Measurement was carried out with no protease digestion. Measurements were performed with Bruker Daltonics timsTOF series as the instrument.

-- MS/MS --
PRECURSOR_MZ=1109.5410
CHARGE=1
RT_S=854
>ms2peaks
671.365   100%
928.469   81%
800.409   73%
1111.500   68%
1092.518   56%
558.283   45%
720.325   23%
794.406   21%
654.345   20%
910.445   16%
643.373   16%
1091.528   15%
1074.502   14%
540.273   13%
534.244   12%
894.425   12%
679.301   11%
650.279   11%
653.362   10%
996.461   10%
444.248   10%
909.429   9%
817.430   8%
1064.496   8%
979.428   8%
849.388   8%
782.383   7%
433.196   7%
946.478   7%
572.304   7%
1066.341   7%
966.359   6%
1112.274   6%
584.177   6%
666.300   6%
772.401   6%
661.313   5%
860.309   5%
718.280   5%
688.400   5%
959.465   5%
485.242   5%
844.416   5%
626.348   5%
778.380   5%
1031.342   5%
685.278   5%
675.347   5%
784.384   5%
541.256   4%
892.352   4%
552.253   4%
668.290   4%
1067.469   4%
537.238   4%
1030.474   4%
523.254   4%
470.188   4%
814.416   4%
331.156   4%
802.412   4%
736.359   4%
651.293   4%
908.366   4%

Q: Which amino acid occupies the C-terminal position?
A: Y = tyrosine.

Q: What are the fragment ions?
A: y4 (552.25), y5 +N (666.30), y6 +K (794.41), y7 +D (909.43), y8 +S (996.46), b4 (444.25), b5 +N (558.28), b6 +I (671.37), b7 +E (800.41), b8 +Q (928.47), y4-H2O (534.24), y8-NH3 (979.43), b5-H2O (540.27), b5-NH3 (541.26), b6-H2O (653.36), b6-NH3 (654.35), b7-H2O (782.38), b8-H2O (910.45), a6 (643.37), precursor-H2O (1091.53), precursor-NH3 (1092.52), internal-SDK (331.16)

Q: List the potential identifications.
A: LSDKNIEQY (secure)

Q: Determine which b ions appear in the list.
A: b4, b5, b6, b7 and b8.